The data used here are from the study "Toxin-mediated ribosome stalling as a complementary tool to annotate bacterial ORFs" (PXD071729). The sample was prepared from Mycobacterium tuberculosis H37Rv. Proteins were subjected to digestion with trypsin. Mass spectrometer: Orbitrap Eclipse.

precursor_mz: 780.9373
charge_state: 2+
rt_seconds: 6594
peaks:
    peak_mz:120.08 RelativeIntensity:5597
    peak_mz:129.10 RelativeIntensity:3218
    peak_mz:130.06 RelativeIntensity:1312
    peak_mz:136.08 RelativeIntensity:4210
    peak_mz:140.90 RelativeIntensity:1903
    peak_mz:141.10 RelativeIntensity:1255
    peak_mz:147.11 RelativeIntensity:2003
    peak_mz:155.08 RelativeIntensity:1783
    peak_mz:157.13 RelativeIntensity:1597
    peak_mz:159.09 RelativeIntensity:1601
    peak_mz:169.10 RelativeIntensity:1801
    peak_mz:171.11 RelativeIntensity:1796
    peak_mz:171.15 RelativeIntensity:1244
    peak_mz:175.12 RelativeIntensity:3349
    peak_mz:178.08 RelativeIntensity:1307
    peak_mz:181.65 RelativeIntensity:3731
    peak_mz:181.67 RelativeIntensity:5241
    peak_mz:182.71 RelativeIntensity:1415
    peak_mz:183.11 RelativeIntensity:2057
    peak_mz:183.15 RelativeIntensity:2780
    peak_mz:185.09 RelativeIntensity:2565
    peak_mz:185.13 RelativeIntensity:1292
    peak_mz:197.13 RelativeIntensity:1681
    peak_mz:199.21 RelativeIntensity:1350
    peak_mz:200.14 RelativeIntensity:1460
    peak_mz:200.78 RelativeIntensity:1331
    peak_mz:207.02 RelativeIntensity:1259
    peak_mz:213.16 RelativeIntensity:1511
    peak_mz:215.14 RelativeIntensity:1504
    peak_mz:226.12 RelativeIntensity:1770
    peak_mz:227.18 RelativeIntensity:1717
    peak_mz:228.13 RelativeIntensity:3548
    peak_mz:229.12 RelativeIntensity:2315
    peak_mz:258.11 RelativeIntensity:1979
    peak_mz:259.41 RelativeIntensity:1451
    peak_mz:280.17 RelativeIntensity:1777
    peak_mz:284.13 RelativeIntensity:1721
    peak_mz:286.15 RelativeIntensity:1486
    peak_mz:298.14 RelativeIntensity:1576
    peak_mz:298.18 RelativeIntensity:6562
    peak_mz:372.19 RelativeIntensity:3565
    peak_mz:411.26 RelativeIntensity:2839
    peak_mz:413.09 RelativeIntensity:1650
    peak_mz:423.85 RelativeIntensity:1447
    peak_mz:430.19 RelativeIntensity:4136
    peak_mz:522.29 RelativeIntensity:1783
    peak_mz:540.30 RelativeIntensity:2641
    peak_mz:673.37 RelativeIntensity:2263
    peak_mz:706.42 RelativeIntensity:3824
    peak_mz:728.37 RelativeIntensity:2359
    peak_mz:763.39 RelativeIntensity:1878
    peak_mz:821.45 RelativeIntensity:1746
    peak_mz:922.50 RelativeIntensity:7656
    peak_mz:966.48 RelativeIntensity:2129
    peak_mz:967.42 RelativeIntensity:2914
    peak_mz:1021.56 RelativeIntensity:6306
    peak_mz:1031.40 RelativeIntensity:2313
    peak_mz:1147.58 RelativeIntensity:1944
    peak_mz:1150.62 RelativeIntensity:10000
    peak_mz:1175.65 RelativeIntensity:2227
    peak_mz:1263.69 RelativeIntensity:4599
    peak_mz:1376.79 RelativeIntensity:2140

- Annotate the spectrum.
  * 175.12 = y1
* 706.42 = y6
* 821.45 = y7
* 922.50 = y8
* 1021.56 = y9
* 1150.62 = y10
* 1263.69 = y11
* 1376.79 = y12
* 185.09 = b2
* 298.18 = b3
* 411.26 = b4
* 540.30 = b5
* 280.17 = b3-H2O
* 522.29 = b5-H2O
* 120.08 = imm(F)

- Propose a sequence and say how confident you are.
  SPLLEVTDLAVTFR (0.99)

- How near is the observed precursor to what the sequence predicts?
  Error +2.6 ppm vs. calculated m/z 780.9352.

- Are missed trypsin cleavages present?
  Count: 0.

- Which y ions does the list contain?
  y1, y6, y7, y8, y9, y10, y11 and y12.